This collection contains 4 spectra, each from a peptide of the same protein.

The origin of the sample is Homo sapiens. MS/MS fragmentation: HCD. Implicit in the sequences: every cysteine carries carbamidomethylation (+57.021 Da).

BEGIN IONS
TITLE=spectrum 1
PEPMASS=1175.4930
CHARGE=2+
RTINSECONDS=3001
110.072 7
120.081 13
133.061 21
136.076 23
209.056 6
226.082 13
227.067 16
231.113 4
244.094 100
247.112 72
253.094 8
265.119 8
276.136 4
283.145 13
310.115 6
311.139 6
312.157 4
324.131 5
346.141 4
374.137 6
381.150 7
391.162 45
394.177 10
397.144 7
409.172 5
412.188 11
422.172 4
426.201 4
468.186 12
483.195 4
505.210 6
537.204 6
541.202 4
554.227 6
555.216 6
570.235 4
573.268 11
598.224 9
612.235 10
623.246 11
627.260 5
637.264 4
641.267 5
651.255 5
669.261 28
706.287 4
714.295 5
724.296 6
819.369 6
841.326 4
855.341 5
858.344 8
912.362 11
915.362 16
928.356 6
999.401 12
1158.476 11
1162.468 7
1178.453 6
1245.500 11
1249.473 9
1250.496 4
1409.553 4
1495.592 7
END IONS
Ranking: {"DQFYTSLSYSGWGGSSGHDAPM": 0.99}
Assigned peaks:
110.072 immonium H
120.081 immonium F
136.076 immonium Y
226.082 b2-H2O
227.067 b2-NH3
244.094 b2
247.112 y2
253.094 internal HD
265.119 internal YT
276.136 internal QF
283.145 internal FY-CO
310.115 internal GHD
311.139 internal FY
324.131 internal HDA
374.137 b3-NH3
381.150 internal GHDA
391.162 b3
394.177 internal FYT-H2O
412.188 internal FYT
537.204 b4-NH3
554.227 b4
570.235 y5
623.246 y13++
627.260 y6
637.264 b5-H2O
714.295 y7
724.296 b6-H2O
858.344 y9
915.362 y10
1158.476 y12
1245.500 y13
1495.592 y15

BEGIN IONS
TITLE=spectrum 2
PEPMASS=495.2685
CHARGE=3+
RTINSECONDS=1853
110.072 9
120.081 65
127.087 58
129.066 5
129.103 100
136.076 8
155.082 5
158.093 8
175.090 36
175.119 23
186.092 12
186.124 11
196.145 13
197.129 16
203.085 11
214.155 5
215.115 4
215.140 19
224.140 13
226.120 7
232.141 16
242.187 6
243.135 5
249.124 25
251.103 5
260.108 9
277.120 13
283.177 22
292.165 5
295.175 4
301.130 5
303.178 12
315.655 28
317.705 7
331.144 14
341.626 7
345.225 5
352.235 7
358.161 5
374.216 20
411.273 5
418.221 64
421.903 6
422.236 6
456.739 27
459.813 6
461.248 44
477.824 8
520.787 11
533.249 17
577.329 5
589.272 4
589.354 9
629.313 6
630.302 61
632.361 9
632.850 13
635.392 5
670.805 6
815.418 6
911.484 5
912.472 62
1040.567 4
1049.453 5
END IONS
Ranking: {"AMQLKPGKPN(deam)GWR": 0.98}
Assigned peaks:
158.093 y1-NH3
175.090 a2
175.119 y1
203.085 b2
283.177 internal KPG
315.655 y5++
331.144 b3
411.273 internal KPGK
418.221 y3
456.739 y8++
520.787 y9++
533.249 y4
577.329 y10++
630.302 y5
632.850 y11-NH3++
815.418 y7
912.472 y8
1040.567 y9

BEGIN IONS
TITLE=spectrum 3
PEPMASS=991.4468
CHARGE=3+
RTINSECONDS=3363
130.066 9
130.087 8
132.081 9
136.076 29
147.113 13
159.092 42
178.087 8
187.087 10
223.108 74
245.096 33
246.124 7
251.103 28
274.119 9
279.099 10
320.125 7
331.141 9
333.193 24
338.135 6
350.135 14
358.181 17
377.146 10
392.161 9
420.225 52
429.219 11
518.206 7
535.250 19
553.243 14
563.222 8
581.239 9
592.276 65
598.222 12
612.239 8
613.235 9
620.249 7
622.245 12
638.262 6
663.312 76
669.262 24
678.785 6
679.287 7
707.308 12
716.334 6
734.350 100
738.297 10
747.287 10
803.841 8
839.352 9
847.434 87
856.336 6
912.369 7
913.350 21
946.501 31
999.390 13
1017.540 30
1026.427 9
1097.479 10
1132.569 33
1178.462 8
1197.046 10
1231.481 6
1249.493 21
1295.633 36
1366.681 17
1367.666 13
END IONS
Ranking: {"SYSGWGGSSGHDAPM(ox)IAYDAVLAAGDSWK": 0.99}
Assigned peaks:
130.087 y1-NH3
136.076 immonium Y
147.113 y1
159.092 immonium W
223.108 a2
245.096 internal PM(ox)
246.124 internal SW-CO
251.103 b2
274.119 internal SW
279.099 internal YD
320.125 b3-H2O
331.141 internal SGW
333.193 y2
338.135 b3
350.135 internal AYD
358.181 internal PM(ox)I
377.146 b4-H2O
420.225 y3
429.219 internal APM(ox)I
535.250 y4
553.243 a5
563.222 b5-H2O
581.239 b5
592.276 y5
620.249 b6-H2O
638.262 b6
663.312 y6
707.308 internal PM(ox)IAYD
716.334 y7-H2O
734.350 y7
747.287 b15++
803.841 b16++
839.352 b17++
847.434 y8
946.501 y9
1017.540 y10
1132.569 y11
1178.462 b12
1231.481 b13-H2O
1249.493 b13
1295.633 y12
1366.681 y13

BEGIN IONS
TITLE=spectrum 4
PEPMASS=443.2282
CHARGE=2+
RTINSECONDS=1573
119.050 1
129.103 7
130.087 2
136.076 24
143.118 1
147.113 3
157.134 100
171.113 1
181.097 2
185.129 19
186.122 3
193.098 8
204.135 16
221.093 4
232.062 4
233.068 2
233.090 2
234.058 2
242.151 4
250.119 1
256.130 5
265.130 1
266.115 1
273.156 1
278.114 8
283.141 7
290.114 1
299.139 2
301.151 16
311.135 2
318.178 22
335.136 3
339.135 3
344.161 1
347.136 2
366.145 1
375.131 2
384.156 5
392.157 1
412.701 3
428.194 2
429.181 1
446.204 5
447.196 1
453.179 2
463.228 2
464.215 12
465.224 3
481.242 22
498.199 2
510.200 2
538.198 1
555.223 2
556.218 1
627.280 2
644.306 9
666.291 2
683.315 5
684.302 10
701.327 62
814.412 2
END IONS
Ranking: {"ALGYYNGK": 0.99}
Assigned peaks:
129.103 y1-H2O
130.087 y1-NH3
136.076 immonium Y
143.118 internal LG-CO
147.113 y1
157.134 a2
171.113 internal LG
185.129 b2
193.098 internal GY-CO
204.135 y2
221.093 internal GY
242.151 b3
250.119 internal YN-CO
278.114 internal YN
301.151 y3-NH3
318.178 y3
335.136 internal YNG
384.156 internal GYY
463.228 y4-H2O
464.215 y4-NH3
481.242 y4
498.199 internal GYYN
627.280 y5-NH3
644.306 y5
684.302 y6-NH3
701.327 y6
814.412 y7

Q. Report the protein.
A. ADP-ribosylhydrolase ARH1 (ADPRH, P54922).

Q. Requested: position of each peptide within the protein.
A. ALGYYNGK (16-23), AMQLKPGKPNGWR (107-119), DQFYTSLSYSGWGGSSGHDAPM (255-276), SYSGWGGSSGHDAPMIAYDAVLAAGDSWK (262-290).

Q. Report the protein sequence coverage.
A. Covered residues: 57/357 (16%).